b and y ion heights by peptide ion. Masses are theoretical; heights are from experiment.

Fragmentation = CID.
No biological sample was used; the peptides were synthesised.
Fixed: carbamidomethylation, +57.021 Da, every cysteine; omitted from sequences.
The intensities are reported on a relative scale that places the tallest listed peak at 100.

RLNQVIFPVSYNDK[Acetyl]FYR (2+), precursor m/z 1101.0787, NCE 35
Mz 1931.965 Int 3 "y15+"
Mz 1863.975 Int 1 "b15+"
Mz 1817.922 Int 3 "y14+"
Mz 1716.907 Int 3 "b14+"
Mz 1689.864 Int 4 "y13+"
Mz 1590.795 Int 11 "y12+"
Mz 1546.801 Int 100 "b13+"
Mz 1477.711 Int 16 "y11+"
Mz 1431.774 Int 7 "b12+"
Mz 1330.643 Int 26 "y10+"
Mz 1317.731 Int 3 "b11+"
Mz 1233.590 Int 2 "y9+"
Mz 1154.668 Int 4 "b10+"
Mz 1134.521 Int 5 "y8+"
Mz 1067.636 Int 13 "b9+"
Mz 1047.489 Int 7 "y7+"
Mz 1023.028 Int 2 "y16++"
Mz 1014.023 Int 2 "b16++"
Mz 968.568 Int 1 "b8+"
Mz 966.486 Int 3 "y15++"
Mz 884.426 Int 3 "y6+"
Mz 871.515 Int 23 "b7+"
Mz 770.383 Int 5 "y5+"
Mz 724.446 Int 13 "b6+"
Mz 659.369 Int 3 "b11++"
Mz 655.356 Int 84 "y4+"
Mz 611.362 Int 6 "b5+"
Mz 512.294 Int 1 "b4+"
Mz 485.251 Int 3 "y3+"
Mz 384.235 Int 2 "b3+"

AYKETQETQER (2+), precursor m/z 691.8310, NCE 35
Mz 1208.543 Int 5 "b10+"
Mz 1148.554 Int 10 "y9+"
Mz 1079.500 Int 3 "b9+"
Mz 1020.459 Int 72 "y8+"
Mz 951.442 Int 4 "b8+"
Mz 891.417 Int 69 "y7+"
Mz 850.394 Int 8 "b7+"
Mz 790.369 Int 22 "y6+"
Mz 721.352 Int 5 "b6+"
Mz 662.310 Int 23 "y5+"
Mz 656.312 Int 12 "y10++"
Mz 593.293 Int 7 "b5+"
Mz 574.781 Int 100 "y9++"
Mz 533.268 Int 21 "y4+"
Mz 492.245 Int 22 "b4+"
Mz 432.220 Int 8 "y3+"
Mz 363.203 Int 5 "b3+"
Mz 304.162 Int 3 "y2+"
Mz 235.108 Int 1 "b2+"

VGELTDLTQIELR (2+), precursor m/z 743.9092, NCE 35
Mz 1330.721 Int 1 "y11+"
Mz 1312.699 Int 13 "b12+"
Mz 1201.679 Int 19 "y10+"
Mz 1199.615 Int 24 "b11+"
Mz 1088.595 Int 100 "y9+"
Mz 1070.573 Int 35 "b10+"
Mz 987.547 Int 81 "y8+"
Mz 957.489 Int 23 "b9+"
Mz 872.520 Int 37 "y7+"
Mz 829.430 Int 18 "b8+"
Mz 759.436 Int 96 "y6+"
Mz 728.383 Int 35 "b7+"
Mz 694.375 Int 8 "y12++"
Mz 665.864 Int 11 "y11++"
Mz 658.388 Int 55 "y5+"
Mz 615.298 Int 17 "b6+"
Mz 601.343 Int 7 "y10++"
Mz 544.801 Int 6 "y9++"
Mz 530.330 Int 47 "y4+"
Mz 500.271 Int 10 "b5+"
Mz 494.277 Int 2 "y8++"
Mz 436.764 Int 2 "y7++"
Mz 417.246 Int 49 "y3+"
Mz 399.224 Int 15 "b4+"
Mz 288.203 Int 18 "y2+"
Mz 286.140 Int 8 "b3+"

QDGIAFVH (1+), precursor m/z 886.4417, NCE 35
Mz 758.383 Int 4 "y7+"
Mz 731.372 Int 92 "b7+"
Mz 643.356 Int 100 "y6+"
Mz 632.304 Int 27 "b6+"
Mz 586.335 Int 6 "y5+"
Mz 485.235 Int 4 "b5+"
Mz 473.251 Int 14 "y4+"
Mz 414.198 Int 1 "b4+"
Mz 402.214 Int 17 "y3+"
Mz 255.145 Int 3 "y2+"

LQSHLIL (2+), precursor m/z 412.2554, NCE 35
Mz 710.420 Int 7 "y6+"
Mz 692.409 Int 100 "b6+"
Mz 582.361 Int 46 "y5+"
Mz 579.325 Int 37 "b5+"
Mz 495.329 Int 1 "y4+"
Mz 466.241 Int 6 "b4+"
Mz 358.270 Int 2 "y3+"
Mz 355.713 Int 4 "y6++"
Mz 346.708 Int 68 "b6++"
Mz 329.182 Int 3 "b3+"
Mz 291.684 Int 1 "y5++"
Mz 290.166 Int 7 "b5++"
Mz 245.186 Int 11 "y2+"
Mz 242.150 Int 20 "b2+"
Mz 132.102 Int 24 "y1+"

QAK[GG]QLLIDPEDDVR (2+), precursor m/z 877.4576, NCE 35
Mz 1480.728 Int 3 "b12+"
Mz 1365.701 Int 2 "b11+"
Mz 1312.674 Int 6 "y11+"
Mz 1250.674 Int 1 "b10+"
Mz 1184.616 Int 12 "y10+"
Mz 1071.532 Int 24 "y9+"
Mz 1024.579 Int 16 "b8+"
Mz 958.448 Int 32 "y8+"
Mz 909.552 Int 13 "b7+"
Mz 845.364 Int 91 "y7+"
Mz 813.428 Int 6 "y13++"
Mz 796.468 Int 5 "b6+"
Mz 790.402 Int 1 "b13++"
Mz 777.910 Int 15 "y12++"
Mz 730.337 Int 100 "y6+"
Mz 683.383 Int 3 "b5+"
Mz 633.284 Int 1 "y5+"
Mz 536.269 Int 4 "y9++"
Mz 504.241 Int 4 "y4+"
Mz 455.279 Int 7 "b7++"
Mz 442.241 Int 3 "b3+"
Mz 389.214 Int 5 "y3+"
Mz 274.187 Int 10 "y2+"

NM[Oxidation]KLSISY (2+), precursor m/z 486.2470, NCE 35
Mz 857.444 Int 2 "y7+"
Mz 790.413 Int 57 "b7+"
Mz 710.408 Int 66 "y6+"
Mz 703.381 Int 68 "b6+"
Mz 590.297 Int 15 "b5+"
Mz 582.313 Int 11 "y5+"
Mz 503.265 Int 15 "b4+"
Mz 469.229 Int 66 "y4+"
Mz 429.225 Int 15 "y7++"
Mz 395.710 Int 35 "b7++"
Mz 390.181 Int 8 "b3+"
Mz 382.197 Int 30 "y3+"
Mz 355.708 Int 5 "y6++"
Mz 352.194 Int 1 "b6++"
Mz 269.113 Int 100 "y2+"
Mz 262.086 Int 26 "b2+"
Mz 252.136 Int 1 "b4++"
Mz 182.081 Int 72 "y1+"

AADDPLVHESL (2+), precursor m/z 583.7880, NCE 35
Mz 1035.474 Int 18 "b10+"
Mz 1024.495 Int 34 "y9+"
Mz 948.442 Int 10 "b9+"
Mz 909.468 Int 22 "y8+"
Mz 819.400 Int 6 "b8+"
Mz 794.441 Int 100 "y7+"
Mz 697.388 Int 8 "y6+"
Mz 682.341 Int 51 "b7+"
Mz 548.269 Int 14 "y10++"
Mz 518.241 Int 90 "b10++"
Mz 512.751 Int 21 "y9++"
Mz 485.235 Int 70 "y4+"
Mz 474.725 Int 2 "b9++"
Mz 470.188 Int 7 "b5+"
Mz 455.237 Int 3 "y8++"
Mz 410.203 Int 1 "b8++"
Mz 397.724 Int 10 "y7++"
Mz 373.135 Int 51 "b4+"
Mz 348.177 Int 3 "y3+"
Mz 258.108 Int 18 "b3+"
Mz 219.134 Int 7 "y2+"

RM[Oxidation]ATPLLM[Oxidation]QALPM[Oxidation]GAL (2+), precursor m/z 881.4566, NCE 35
Mz 1387.732 Int 1 "y13+"
Mz 1286.685 Int 14 "y12+"
Mz 1258.665 Int 100 "b11+"
Mz 1145.581 Int 10 "b10+"
Mz 1076.548 Int 6 "y10+"
Mz 1074.543 Int 5 "b9+"
Mz 963.464 Int 7 "y9+"
Mz 946.485 Int 7 "b8+"
Mz 816.428 Int 49 "y8+"
Mz 799.449 Int 11 "b7+"
Mz 780.391 Int 6 "b14++"
Mz 751.880 Int 6 "b13++"
Mz 688.370 Int 2 "y7+"
Mz 686.365 Int 7 "b6+"
Mz 678.362 Int 1 "b12++"
Mz 629.836 Int 1 "b11++"
Mz 617.333 Int 12 "y6+"
Mz 504.249 Int 78 "y5+"
Mz 476.229 Int 9 "b4+"

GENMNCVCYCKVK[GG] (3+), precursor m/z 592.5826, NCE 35
Mz 1128.391 Int 1 "b9+"
Mz 971.444 Int 8 "y6+"
Mz 965.327 Int 3 "b8+"
Mz 811.413 Int 15 "y5+"
Mz 805.297 Int 6 "b7+"
Mz 795.338 Int 100 "y11++"
Mz 758.296 Int 12 "b12++"
Mz 738.317 Int 35 "y10++"
Mz 708.762 Int 2 "b11++"
Mz 706.228 Int 5 "b6+"
Mz 672.797 Int 46 "y9++"
Mz 648.350 Int 14 "y4+"
Mz 615.775 Int 26 "y8++"
Mz 546.198 Int 6 "b5+"
Mz 535.760 Int 24 "y7++"
Mz 488.319 Int 10 "y3+"
Mz 486.225 Int 27 "y6++"
Mz 432.155 Int 7 "b4+"
Mz 406.210 Int 10 "y5++"
Mz 360.224 Int 4 "y2+"
Mz 324.679 Int 3 "y4++"
Mz 301.114 Int 6 "b3+"
Mz 261.156 Int 12 "y1+"
Mz 187.071 Int 6 "b2+"

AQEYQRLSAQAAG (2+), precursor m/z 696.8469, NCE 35
Mz 1193.591 Int 3 "y11+"
Mz 1175.580 Int 9 "b10+"
Mz 1064.548 Int 3 "y10+"
Mz 1047.522 Int 11 "b9+"
Mz 976.485 Int 14 "b8+"
Mz 901.485 Int 5 "y9+"
Mz 889.453 Int 10 "b7+"
Mz 776.369 Int 4 "b6+"
Mz 773.426 Int 4 "y8+"
Mz 661.328 Int 6 "y12++"
Mz 659.331 Int 100 "b12++"
Mz 623.812 Int 80 "b11++"
Mz 620.267 Int 5 "b5+"
Mz 617.325 Int 4 "y7+"
Mz 597.299 Int 3 "y11++"
Mz 588.294 Int 21 "b10++"
Mz 532.778 Int 4 "y10++"
Mz 524.265 Int 10 "b9++"
Mz 504.241 Int 6 "y6+"
Mz 492.209 Int 4 "b4+"
Mz 488.746 Int 2 "b8++"
Mz 451.246 Int 1 "y9++"
Mz 417.209 Int 4 "y5+"
Mz 346.172 Int 5 "y4+"
Mz 329.146 Int 3 "b3+"
Mz 200.103 Int 1 "b2+"

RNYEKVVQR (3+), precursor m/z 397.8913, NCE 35
Mz 790.421 Int 1 "b6+"
Mz 691.352 Int 39 "b5+"
Mz 629.409 Int 12 "y5+"
Mz 563.257 Int 88 "b4+"
Mz 518.283 Int 6 "y8++"
Mz 509.277 Int 2 "b8++"
Mz 501.314 Int 100 "y4+"
Mz 461.261 Int 2 "y7++"
Mz 445.248 Int 10 "b7++"
Mz 434.215 Int 27 "b3+"
Mz 402.246 Int 73 "y3+"
Mz 379.730 Int 5 "y6++"
Mz 346.180 Int 4 "b5++"
Mz 315.208 Int 24 "y5++"
Mz 303.178 Int 45 "y2+"
Mz 282.132 Int 12 "b4++"
Mz 271.151 Int 6 "b2+"
Mz 251.161 Int 17 "y4++"
Mz 201.627 Int 2 "y3++"
Mz 175.119 Int 23 "y1+"
Mz 136.079 Int 2 "b2++"